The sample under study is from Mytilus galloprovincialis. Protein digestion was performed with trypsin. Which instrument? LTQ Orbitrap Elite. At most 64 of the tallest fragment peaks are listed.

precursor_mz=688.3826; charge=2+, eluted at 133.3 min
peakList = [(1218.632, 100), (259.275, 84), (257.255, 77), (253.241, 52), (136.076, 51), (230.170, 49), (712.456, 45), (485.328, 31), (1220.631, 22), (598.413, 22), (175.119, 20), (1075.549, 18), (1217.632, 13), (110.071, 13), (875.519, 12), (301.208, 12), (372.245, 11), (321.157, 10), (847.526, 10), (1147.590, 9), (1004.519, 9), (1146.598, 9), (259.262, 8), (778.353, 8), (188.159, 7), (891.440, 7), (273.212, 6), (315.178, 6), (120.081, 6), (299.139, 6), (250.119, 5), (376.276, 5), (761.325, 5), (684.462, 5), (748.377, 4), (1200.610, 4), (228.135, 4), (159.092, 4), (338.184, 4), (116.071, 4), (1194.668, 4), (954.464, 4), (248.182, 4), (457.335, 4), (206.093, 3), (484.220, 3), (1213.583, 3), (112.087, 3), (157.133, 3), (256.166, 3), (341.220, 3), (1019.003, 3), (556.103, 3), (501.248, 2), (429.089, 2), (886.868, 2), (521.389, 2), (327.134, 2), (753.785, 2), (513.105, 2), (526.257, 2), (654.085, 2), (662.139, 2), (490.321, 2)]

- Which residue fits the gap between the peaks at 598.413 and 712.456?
  The observed gap, 114.043, agrees with the residue mass of asparagine (N), 114.043.

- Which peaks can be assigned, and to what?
    175.119 y1
  338.184 y2
  501.248 y3
  778.353 y5
  891.440 y6
  1004.519 y7
  1075.549 y8
  301.208 b1
  372.245 b2
  485.328 b3
  598.413 b4
  712.456 b5
  875.519 b6
  321.157 y2-NH3
  484.220 y3-NH3
  761.325 y5-NH3
  273.212 a1
  457.335 a3
  684.462 a5
  847.526 a6
  341.220 int(LLN)
  112.087 immonium R-NH3
  136.076 immonium Y
  230.170 intact tag

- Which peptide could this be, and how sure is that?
  (+229.16)-AALLNYYYR - high